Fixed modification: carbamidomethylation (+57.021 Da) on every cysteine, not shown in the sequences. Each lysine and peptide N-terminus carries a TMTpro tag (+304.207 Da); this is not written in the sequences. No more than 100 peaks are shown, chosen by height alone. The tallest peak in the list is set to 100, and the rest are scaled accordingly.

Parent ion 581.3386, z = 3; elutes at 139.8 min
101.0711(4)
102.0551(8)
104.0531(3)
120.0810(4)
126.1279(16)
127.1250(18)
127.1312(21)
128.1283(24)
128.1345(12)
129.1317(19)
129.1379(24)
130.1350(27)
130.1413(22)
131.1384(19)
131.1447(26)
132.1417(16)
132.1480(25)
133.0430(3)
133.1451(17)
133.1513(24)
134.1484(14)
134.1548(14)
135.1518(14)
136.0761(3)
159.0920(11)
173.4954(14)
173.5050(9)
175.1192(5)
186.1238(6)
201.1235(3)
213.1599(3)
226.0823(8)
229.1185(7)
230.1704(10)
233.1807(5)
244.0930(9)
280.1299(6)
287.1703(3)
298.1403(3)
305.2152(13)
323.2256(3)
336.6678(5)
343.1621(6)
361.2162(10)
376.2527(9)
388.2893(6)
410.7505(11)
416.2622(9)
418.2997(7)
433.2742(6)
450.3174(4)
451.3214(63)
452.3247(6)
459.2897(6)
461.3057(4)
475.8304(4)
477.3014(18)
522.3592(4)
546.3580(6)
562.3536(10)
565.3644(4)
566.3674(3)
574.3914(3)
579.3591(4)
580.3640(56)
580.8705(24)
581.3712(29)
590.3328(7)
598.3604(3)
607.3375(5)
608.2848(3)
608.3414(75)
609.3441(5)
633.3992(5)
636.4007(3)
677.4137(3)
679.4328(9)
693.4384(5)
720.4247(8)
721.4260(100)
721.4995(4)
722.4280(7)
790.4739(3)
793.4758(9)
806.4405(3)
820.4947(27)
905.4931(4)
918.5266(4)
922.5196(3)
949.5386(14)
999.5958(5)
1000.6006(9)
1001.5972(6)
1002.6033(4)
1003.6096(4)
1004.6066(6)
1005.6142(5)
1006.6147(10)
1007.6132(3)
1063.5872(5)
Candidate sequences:
1. ATMLVENVEK (confidence 99%)
Modified residues: only the fixed ones
Theoretical neutral mass: 1740.9941 Da
Precursor error: -0.1 ppm
Matched intensity: 67%
Protein match: Long-chain-fatty-acid--CoA ligase 5 (Acsl5, Q8JZR0)
Fragment ions: 102.0551: E immonium; 104.0531: M immonium; 126.1279: reporter; 127.1250: reporter; 127.1312: reporter; 128.1283: reporter; 128.1345: reporter; 129.1317: reporter; 129.1379: reporter; 130.1350: reporter; 130.1413: reporter; 131.1384: reporter; 131.1447: reporter; 132.1417: reporter; 132.1480: reporter; 133.1451: reporter; 133.1513: reporter; 134.1484: reporter; 134.1548: reporter; 135.1518: reporter; 201.1235: VE-CO internal; 213.1599: LV internal; 226.0823: EN-H2O internal; 229.1185: VE internal; 244.0930: EN internal; 305.2152: whole tag; 343.1621: VEN internal; 376.2527: b1; 451.3214: y1; 452.3247: y1 M+1; 459.2897: b2-H2O; 477.3014: b2; 562.3536: y2-H2O; 590.3328: b3-H2O; 608.3414: b3; 609.3441: b3 M+1; 679.4328: y3; 721.4260: b4; 722.4280: b4 M+1; 793.4758: y4; 820.4947: b5; 905.4931: y5-NH3; 922.5196: y5; 949.5386: b6; 1063.5872: b7

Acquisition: Source organism: Mus musculus. Digest: trypsin. Mass spectrometer: Orbitrap Fusion. Fragmentation method: HCD.